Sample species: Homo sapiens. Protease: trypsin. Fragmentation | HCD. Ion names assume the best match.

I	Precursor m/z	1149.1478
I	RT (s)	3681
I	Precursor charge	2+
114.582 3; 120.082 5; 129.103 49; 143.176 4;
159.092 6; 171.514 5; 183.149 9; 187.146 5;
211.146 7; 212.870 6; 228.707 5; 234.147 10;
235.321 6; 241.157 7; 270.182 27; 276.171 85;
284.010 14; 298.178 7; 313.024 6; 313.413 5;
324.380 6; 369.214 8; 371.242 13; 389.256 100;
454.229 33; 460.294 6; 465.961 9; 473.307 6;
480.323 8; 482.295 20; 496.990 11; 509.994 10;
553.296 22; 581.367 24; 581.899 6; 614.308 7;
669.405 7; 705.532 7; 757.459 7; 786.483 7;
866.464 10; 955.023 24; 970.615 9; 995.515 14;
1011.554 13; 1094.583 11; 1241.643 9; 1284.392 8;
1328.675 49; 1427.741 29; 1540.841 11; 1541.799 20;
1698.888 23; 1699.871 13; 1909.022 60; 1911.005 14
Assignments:
| m/z | ion |
|---|---|
| 389.26 | b3+ |
| 276.17 | b2+ |
| 1909.02 | y18+ |
| 129.10 | y1-H2O+ |
| 1328.68 | y12+ |
| 454.23 | y4+ |
| 1427.74 | y13+ |
| 955.02 | y18++ |
| 581.37 | internal-PISALV |
| 1698.89 | y16+ |
| 553.30 | y5+ |
| 482.30 | internal-PISAL |
| 995.52 | y9+ |
| 371.24 | b3-H2O+ |
| 1011.55 | y19++ |
| 1094.58 | y10+ |
| 1540.84 | y14+ |
| 866.46 | y8+ |
| 234.15 | y2+ |
| 1241.64 | y11+ |
| 183.15 | internal-IP-CO |
| 369.21 | internal-PISA |
| 298.18 | internal-PIS |
| 211.15 | internal-IP |
| 757.46 | b7+ |
| 669.41 | b6-NH3+ |
| 120.08 | Imm-F |
Potential peptides:
* FKIPISALVSFVEALEVGYSK, 99%
Calculated mass: 2296.2719 Da | Intensity explained: 73% | Bonds covered: 13 of 20 | From protein: Dual specificity calcium/calmodulin-dependent 3',5'-cyclic nucleotide phosphodiesterase 1C (PDE1C, Q14123) | Position in protein: 202-222 | Order not fixed by the main ion series: F1-K2, P4-I5, S6-A7, A14-E16, G18-Y19, S20-K21